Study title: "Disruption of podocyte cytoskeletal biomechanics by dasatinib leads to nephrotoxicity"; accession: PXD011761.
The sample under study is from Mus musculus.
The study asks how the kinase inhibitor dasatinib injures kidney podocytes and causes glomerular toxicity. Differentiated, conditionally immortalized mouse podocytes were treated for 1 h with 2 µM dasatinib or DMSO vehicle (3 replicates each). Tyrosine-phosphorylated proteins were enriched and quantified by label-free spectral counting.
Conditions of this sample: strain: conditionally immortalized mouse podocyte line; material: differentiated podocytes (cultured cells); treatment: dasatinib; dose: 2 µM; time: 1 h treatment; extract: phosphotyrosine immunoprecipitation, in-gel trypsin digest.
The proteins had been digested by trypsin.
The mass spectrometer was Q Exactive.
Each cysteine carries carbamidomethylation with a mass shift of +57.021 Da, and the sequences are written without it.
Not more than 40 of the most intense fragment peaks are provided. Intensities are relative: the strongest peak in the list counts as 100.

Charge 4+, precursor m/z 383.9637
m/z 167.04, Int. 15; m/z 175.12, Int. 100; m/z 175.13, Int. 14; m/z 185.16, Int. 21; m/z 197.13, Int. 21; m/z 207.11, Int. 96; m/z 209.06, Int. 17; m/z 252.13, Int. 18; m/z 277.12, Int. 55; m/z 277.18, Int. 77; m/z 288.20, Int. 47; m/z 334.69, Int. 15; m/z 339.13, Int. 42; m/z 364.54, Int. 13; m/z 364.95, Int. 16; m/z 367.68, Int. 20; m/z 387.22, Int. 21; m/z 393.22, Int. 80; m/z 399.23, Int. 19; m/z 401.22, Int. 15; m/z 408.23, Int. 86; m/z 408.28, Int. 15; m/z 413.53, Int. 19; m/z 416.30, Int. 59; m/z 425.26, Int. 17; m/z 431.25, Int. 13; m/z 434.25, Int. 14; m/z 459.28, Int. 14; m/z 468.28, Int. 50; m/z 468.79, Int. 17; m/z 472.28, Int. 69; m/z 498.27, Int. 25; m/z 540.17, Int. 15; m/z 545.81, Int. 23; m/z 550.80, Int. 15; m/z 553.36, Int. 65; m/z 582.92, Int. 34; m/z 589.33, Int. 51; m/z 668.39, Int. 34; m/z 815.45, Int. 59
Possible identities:
  NQISFKFDHLRK: 99%
Mods: none | Error: -0.2 ppm | Share of listed intensity explained: 41% | Bonds covered: 7 of 11 | Taxon: Mus musculus | Residues whose order the peaks leave open: N1-I3, L10-K12
Annotation:
m/z 167.04, Int. 15 (n/a); m/z 175.12, Int. 100 (n/a); m/z 175.13, Int. 14 (n/a); m/z 185.16, Int. 21 (n/a); m/z 197.13, Int. 21 (n/a); m/z 207.11, Int. 96 (n/a); m/z 209.06, Int. 17 (n/a); m/z 252.13, Int. 18 (n/a); m/z 277.12, Int. 55 (n/a); m/z 277.18, Int. 77 (y_4^2); m/z 288.20, Int. 47 (n/a); m/z 334.69, Int. 15 (y_5^2); m/z 339.13, Int. 42 (n/a); m/z 364.54, Int. 13 (n/a); m/z 364.95, Int. 16 (n/a); m/z 367.68, Int. 20 (n/a); m/z 387.22, Int. 21 (n/a); m/z 393.22, Int. 80 (y_9^3); m/z 399.23, Int. 19 (n/a); m/z 401.22, Int. 15 (n/a); m/z 408.23, Int. 86 (y_6^2); m/z 408.28, Int. 15 (n/a); m/z 413.53, Int. 19 (n/a); m/z 416.30, Int. 59 (y_3); m/z 425.26, Int. 17 (n/a); m/z 431.25, Int. 13 (n/a); m/z 434.25, Int. 14 (n/a); m/z 459.28, Int. 14 (n/a); m/z 468.28, Int. 50 (n/a); m/z 468.79, Int. 17 (n/a); m/z 472.28, Int. 69 (y_7^2); m/z 498.27, Int. 25 (n/a); m/z 540.17, Int. 15 (n/a); m/z 545.81, Int. 23 (y_8^2); m/z 550.80, Int. 15 (n/a); m/z 553.36, Int. 65 (y_4); m/z 582.92, Int. 34 (n/a); m/z 589.33, Int. 51 (y_9^2); m/z 668.39, Int. 34 (n/a); m/z 815.45, Int. 59 (y_6)